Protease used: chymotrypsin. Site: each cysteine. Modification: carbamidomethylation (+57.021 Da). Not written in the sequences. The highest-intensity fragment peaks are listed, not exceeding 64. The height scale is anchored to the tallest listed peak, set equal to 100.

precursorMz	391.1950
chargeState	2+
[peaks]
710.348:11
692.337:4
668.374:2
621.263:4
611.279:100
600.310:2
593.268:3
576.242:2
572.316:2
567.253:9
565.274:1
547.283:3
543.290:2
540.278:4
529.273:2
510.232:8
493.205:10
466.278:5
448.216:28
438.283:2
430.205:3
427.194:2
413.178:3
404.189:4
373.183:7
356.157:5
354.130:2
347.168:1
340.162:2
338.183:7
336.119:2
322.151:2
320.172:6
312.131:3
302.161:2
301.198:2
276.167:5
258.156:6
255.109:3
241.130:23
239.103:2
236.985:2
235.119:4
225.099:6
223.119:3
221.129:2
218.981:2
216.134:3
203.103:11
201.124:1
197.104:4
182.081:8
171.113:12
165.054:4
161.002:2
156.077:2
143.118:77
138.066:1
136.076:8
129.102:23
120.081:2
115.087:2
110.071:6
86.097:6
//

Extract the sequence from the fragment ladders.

Given a precursor m/z of 391.1950 and a charge of 2+, the neutral mass equals 780.375 Da.

y ions, from the C-terminus, starting at water plus a proton (19.018):
y1 182.081: +163.063 = Y
y2 239.103: +57.022 = G
y3 354.130: +115.027 = D
y4 510.232: +156.102 = R
y5 611.279: +101.047 = T
y6 710.348: +99.069 = V
From the final y ion to the whole peptide (MH+): 71.03 = A

Reading from the N-terminal end, the b series starts at a proton (1.007):
b2 171.113: +170.106 = tentatively A + V, or G + L/I, order unknown
b? 543.290: +372.177 = a gap consistent with W + W
b? 600.310: +57.020 = G
Remaining mass between the last b ion and MH+ - H2O: 163.06 = Y

We match the spectrum to AVTRDGY, calculated mass 780.377 Da.

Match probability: 99%
Peak assignments: 136.08 immonium Y, 143.12 a2, 171.11 b2, 182.08 y1, 201.12 int. VT, 239.10 y2, 258.16 int. TR, 336.12 y3-H2O, 347.17 y6-NH3++, 354.13 y3, 373.18 int. TRD, 430.21 int. TRDG, 493.21 y4-NH3, 510.23 y4, 543.29 b5, 572.32 a6, 593.27 y5-H2O, 600.31 b6, 611.28 y5, 692.34 y6-H2O, 710.35 y6